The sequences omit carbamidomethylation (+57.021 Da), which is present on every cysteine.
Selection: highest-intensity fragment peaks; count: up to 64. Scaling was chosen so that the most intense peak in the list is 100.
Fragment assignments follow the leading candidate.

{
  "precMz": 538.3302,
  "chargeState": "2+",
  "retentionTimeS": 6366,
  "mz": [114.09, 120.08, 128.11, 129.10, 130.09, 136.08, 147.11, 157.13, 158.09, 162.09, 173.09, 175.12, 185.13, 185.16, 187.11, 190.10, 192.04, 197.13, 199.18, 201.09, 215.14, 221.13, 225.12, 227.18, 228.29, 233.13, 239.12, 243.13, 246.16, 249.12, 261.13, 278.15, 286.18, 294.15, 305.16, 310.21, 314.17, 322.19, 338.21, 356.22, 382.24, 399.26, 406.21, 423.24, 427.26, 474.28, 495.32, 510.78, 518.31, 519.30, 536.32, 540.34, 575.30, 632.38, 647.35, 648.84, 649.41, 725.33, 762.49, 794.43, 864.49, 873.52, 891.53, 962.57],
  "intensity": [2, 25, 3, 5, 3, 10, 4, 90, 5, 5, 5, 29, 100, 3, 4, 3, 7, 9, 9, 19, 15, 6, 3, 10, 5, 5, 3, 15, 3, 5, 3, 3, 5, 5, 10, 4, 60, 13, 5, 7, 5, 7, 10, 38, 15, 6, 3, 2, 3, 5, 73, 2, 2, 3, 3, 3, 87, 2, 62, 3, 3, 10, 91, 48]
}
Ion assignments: 120.08 imm. F; 157.13 a2; 158.09 y1-NH3; 173.09 int(AE-CO); 175.12 y1; 185.13 b2; 197.13 int(LT-H2O); 199.18 int(LL-CO); 201.09 int(AE); 215.14 int(LT); 221.13 int(TF-CO); 225.12 int(EL-H2O); 227.18 int(LL); 243.13 int(EL); 249.12 int(TF); 286.18 a3; 305.16 y2-NH3; 314.17 b3; 322.19 y2; 338.21 int(ELL-H2O); 356.22 int(ELL); 399.26 a4; 406.21 y3-NH3; 423.24 y3; 427.26 b4; 518.31 y4-H2O; 519.30 y4-NH3; 536.32 y4; 540.34 b5; 632.38 y5-NH3; 649.41 y5; 762.49 y6; 873.52 y7-H2O; 891.53 y7; 962.57 y8
Suggested sequence: LAELLLTFR
Certainty: secure
Modified residues: none; Chemical formula: C51H86N12O13; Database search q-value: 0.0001; Protein match: UDP-glucuronosyltransferase (UGT44A1, G9LPV9); Protein's organism: Bombyx mori; Observed mass: 1074.646 Da; Order not shown by the fragments: none

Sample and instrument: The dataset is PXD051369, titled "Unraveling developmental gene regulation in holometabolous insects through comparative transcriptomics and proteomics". The origin of the sample is Bombyx mori. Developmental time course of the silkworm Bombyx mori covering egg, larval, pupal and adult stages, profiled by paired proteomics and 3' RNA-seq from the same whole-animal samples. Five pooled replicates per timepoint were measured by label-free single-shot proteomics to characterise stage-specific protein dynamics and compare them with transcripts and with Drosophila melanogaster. The sample: material: whole animal; time: pupa, day 3 post-pupation; stage: pupa. Proteins were subjected to digestion with trypsin. Measured on Orbitrap Exploris 480 (HCD).